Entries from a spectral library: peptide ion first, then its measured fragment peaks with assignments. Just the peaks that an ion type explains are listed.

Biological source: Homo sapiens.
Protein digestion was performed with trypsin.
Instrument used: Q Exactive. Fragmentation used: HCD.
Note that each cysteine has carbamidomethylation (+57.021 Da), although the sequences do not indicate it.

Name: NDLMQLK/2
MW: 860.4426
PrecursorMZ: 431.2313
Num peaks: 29
84.0455 9 Q-NH3 immonium
84.0819 35 K-NH3 immonium
86.0976 100 L/I immonium
87.0564 63 a1
88.0404 50 D immonium
101.0721 20 Q immonium
104.0539 26 M immonium
129.1031 36 y1-H2O
130.0872 30 y1-NH3
147.1135 47 y1
201.1245 13 internal DL-CO
202.0834 27 a2
212.0675 5 b2-H2O
213.0516 7 b2-NH3
214.1567 4 internal QL-CO
217.1385 5 internal LM-CO
229.1201 6 internal DL
230.0783 29 b2
242.1519 5 internal QL
245.1338 5 internal LM
260.1078 32 internal MQ
260.1982 38 y2
343.1628 8 b3
370.2462 14 y3-H2O
371.2294 18 y3-NH3
373.1923 16 internal LMQ
388.2580 11 y3
519.2990 50 y4
632.3847 12 y5
Probability correct: 99%

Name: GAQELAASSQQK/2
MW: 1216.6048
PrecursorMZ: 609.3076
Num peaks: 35
86.0969 12 L/I immonium
101.0714 100 a2
101.1077 7 K immonium
129.0660 33 b2
129.1024 60 y1-H2O
130.0872 2 y1-NH3
147.1124 8 y1
198.0877 2 internal SQ-H2O
200.1032 10 internal AQ
212.1036 2 internal AAS-H2O
216.0987 4 internal SQ
229.1304 2 a3
230.1147 3 internal AAS
240.0975 7 b3-NH3
257.1244 26 b3
257.1623 11 y2-H2O
258.1073 23 internal QE
258.1453 12 y2-NH3
275.1709 12 y2
344.1590 2 internal SQQ
353.1830 10 internal QEL-H2O
369.1399 3 b4-NH3
371.1936 3 internal QEL
385.2192 3 y3-H2O
386.1649 10 b4
386.2065 6 y3-NH3
403.2302 2 y3
490.2600 8 y4
536.2740 6 y10-H2O^2
577.2949 22 y5
648.3303 32 y6
719.3674 53 y7
832.4459 16 y8
925.4266 17 b10-H2O
961.4875 10 y9
Probability correct: 99%